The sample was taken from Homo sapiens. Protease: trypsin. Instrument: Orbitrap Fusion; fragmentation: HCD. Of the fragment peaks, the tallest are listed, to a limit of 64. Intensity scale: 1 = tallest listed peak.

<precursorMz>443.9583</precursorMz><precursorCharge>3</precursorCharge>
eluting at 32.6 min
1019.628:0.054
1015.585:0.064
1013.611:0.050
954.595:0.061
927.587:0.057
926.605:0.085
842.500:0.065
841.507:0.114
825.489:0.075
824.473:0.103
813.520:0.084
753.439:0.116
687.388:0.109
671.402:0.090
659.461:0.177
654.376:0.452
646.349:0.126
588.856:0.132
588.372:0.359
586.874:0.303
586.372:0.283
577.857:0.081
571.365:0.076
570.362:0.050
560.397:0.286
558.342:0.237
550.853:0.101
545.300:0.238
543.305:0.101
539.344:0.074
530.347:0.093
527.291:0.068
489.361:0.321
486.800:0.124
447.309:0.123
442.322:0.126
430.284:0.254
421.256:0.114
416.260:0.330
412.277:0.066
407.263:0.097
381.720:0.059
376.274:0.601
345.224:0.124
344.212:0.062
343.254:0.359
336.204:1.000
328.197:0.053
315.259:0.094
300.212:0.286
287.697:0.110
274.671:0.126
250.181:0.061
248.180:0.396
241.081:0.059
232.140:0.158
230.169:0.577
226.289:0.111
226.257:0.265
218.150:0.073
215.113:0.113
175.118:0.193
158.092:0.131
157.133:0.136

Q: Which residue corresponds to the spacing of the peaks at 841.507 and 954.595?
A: With a residue mass of 113.084, leucine or isoleucine (L/I) matches the gap of 113.088.

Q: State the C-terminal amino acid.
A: K = lysine.

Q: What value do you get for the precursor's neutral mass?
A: It comes to 1328.853 Da, via (m/z − 1.00728) × 3.

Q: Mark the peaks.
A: 376.274 -> y1, 489.361 -> y2, 560.397 -> y3, 659.461 -> y4, 416.260 -> y6++, 343.254 -> b1, 250.181 -> b2++, 671.402 -> b4, 336.204 -> b4++, 841.507 -> b6, 421.256 -> b6++, 954.595 -> b7, 539.344 -> b3-NH3, 654.376 -> b4-NH3, 753.439 -> b5-NH3, 824.473 -> b6-NH3, 315.259 -> a1, 230.169 -> intact tag

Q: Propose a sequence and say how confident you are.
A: [TMT6plex]-LRGDVAIK[TMT6plex] (99%)

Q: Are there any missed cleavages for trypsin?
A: Count: 1. Location: after R2.

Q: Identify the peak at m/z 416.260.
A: The ion at m/z 416.260 is y6++, corresponding to the last 6 residues (GDVAIK), charge 2+.